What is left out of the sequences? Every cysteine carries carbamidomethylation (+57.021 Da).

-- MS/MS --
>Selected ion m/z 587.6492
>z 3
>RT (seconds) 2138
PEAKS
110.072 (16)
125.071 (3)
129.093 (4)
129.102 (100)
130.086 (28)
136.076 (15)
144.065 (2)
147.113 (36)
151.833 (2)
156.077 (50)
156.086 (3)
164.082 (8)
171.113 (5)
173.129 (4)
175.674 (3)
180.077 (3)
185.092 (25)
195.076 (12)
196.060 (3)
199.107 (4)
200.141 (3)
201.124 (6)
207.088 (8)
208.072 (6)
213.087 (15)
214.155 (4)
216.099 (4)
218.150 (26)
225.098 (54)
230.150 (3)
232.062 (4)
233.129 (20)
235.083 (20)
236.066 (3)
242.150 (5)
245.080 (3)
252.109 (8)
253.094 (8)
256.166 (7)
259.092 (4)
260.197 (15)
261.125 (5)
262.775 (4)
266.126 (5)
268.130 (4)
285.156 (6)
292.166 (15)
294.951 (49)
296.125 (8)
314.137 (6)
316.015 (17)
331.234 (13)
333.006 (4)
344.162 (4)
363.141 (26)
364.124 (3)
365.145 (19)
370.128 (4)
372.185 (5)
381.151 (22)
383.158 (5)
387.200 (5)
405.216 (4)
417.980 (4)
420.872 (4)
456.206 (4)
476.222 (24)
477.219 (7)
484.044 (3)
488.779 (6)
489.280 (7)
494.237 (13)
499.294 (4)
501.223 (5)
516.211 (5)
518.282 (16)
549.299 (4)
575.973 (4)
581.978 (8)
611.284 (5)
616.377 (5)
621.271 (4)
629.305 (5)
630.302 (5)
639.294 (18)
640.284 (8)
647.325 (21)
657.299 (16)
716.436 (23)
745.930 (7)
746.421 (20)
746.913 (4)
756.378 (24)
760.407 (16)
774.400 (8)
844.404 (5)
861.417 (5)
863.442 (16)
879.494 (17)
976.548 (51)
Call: N(+0.98)HQLYKPYTNGIIAK, 70%; else NHQ(+0.98)LYKPYTNGIIAK, 30%
Localization is not certain.
Protein match: Glycerol-3-phosphate acyltransferase 4 (GPAT4, Q86UL3) | Observed mass: 1759.926 Da
Peak labels for the first candidate: 110.072: Imm-H | 129.102: y1-H2O | 130.086: y1-NH3 | 136.076: Imm-Y | 147.113: y1 | 171.113: internal GI | 200.141: y2-H2O | 201.124: y2-NH3 | 214.155: internal QL-CO | 216.099: internal TN | 218.150: y2 | 225.098: a2 | 233.129: internal PY-CO | 235.083: b2-H2O | 236.066: b2-NH3 | 242.150: internal QL | 253.094: b2 | 261.125: internal PY | 266.126: internal HQ | 285.156: internal NGI | 292.166: internal YK | 331.234: y3 | 363.141: b3-H2O | 364.124: b3-NH3 | 381.151: b3 | 405.216: internal QLY | 476.222: b4-H2O | 488.779: y9²⁺ | 489.280: y9²⁺ iso1 | 494.237: b4 | 581.978: parent-NH3³⁺ | 629.305: a5 | 639.294: b5-H2O | 657.299: b5 | 716.436: y7 | 746.421: y13-NH3²⁺ | 879.494: y8 | 976.548: y9

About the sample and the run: This one is from Homo sapiens. Protease for the digest: trypsin. The spectra were recorded with HCD fragmentation.